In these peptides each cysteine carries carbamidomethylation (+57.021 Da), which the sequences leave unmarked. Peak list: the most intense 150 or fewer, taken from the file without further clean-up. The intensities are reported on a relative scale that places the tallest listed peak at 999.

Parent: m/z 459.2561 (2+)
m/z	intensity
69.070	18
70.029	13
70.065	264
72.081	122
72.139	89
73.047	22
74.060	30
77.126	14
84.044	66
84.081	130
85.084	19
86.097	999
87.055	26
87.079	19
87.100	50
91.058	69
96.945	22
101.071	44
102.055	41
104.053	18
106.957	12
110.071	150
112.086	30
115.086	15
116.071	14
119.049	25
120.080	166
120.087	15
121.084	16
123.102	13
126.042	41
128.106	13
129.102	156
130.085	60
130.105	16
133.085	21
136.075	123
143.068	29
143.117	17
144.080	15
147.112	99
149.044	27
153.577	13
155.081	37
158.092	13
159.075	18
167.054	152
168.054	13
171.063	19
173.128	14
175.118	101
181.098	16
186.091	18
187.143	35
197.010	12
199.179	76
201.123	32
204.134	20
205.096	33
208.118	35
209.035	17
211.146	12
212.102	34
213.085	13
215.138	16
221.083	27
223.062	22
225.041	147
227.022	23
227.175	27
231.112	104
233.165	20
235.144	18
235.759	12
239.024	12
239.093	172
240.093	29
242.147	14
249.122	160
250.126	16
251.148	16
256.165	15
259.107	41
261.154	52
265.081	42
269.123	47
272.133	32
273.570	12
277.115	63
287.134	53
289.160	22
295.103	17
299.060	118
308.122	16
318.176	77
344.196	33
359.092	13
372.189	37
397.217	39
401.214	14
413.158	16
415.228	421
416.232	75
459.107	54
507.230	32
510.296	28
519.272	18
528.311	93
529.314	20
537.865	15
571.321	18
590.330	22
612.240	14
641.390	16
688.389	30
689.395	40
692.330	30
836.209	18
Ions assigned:
y(1)+: 147.112
y(2)+: 204.134
y(3)+: 261.154
y(4)+: 318.176
y(5)+: 415.228
y(5)++: 208.118
y(6)+: 528.311
y(7)+: 641.390
b(2)+: 277.115
y(1)-H2O+: 129.102
y(1)-NH3+: 130.085
b(2)-H2O+: 259.107
b(3)-H2O+: 372.189
a(1)+: 102.055
a(2)+: 249.122
int PG: 155.081
int IL-CO: 199.179
int PGG: 212.102
int IL: 227.175
int PGGG: 269.123
P immonium: 70.065
E-H2O immonium: 84.044
K-NH3 immonium: 84.081
L/I immonium: 86.097
F immonium: 120.080
K-NH3 immonium isotope: 85.084
L/I immonium isotope: 87.100
F immonium isotope: 121.084
y(1)-H2O+ isotope: 130.105
a(2)+ isotope: 250.126
y(5)+ isotope: 416.232
y(6)+ isotope: 529.314
Plausible peptides:
1) EFILPGGGK 0.99
Modifications: none | Chemical formula: C43H68N10O12 | Calculated monoisotopic mass: 916.5018 Da | Precursor error: -4.5 ppm | Backbone bonds with an ion: 7 of 8 | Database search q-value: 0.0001 | Protein's organism: Nitrospira moscoviensis | Precursor neutral mass: 916.498 Da | Order not shown by the fragments: E1-F2

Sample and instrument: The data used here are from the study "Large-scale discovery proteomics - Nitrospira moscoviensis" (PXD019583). The sample was sourced from Nitrospira moscoviensis. Sample details: run type: fraction series; strain: M-1; genome: NZ_CP011801.1; material: cells; medium: NOB mineral salts medium with nitrite; setting: membrane bioreactor, steady state; extract: soluble protein fraction, high pH reversed-phase fractionated; fraction: high pH fraction 4. Proteolytic enzyme: trypsin. Analysis was carried out on Q Exactive.